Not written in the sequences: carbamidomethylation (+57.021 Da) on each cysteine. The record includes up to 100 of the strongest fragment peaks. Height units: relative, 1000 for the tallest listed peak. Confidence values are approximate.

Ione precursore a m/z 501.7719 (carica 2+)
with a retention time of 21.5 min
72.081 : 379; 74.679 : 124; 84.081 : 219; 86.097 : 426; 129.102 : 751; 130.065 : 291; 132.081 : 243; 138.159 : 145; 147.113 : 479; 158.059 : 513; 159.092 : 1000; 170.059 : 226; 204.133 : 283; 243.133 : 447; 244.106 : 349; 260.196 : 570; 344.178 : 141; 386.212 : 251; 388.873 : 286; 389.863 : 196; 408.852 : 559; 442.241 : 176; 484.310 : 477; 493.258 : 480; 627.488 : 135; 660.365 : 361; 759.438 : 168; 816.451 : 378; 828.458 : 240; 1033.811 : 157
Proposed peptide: WGVAQKEGK (high)
Monoisotopic mass: 1001.5294 Da
Precursor error: -0.2 ppm
Share of listed intensity explained: 46%
Backbone bonds with an ion: 5 of 8
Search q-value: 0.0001
Protein's organism: Bacillus atrophaeus
Order taken from the database: A4-E7
Fragment matches: 72.081 (immonium V); 84.081 (immonium K-17); 129.102 (y1-18); 147.113 (y1); 159.092 (immonium W); 204.133 (y2); 244.106 (b2); 493.258 (precursor-17^2); 660.365 (y6); 759.438 (y7); 816.451 (y8)

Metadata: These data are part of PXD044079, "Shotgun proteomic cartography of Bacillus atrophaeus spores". Species of origin: Bacillus atrophaeus ATCC 9372. Experimental condition: strain: ATCC 9372; material: spores; extract: SDS-PAGE single band, trypsin digest. The sample was digested using trypsin. What were the spectra measured on? Q Exactive HF.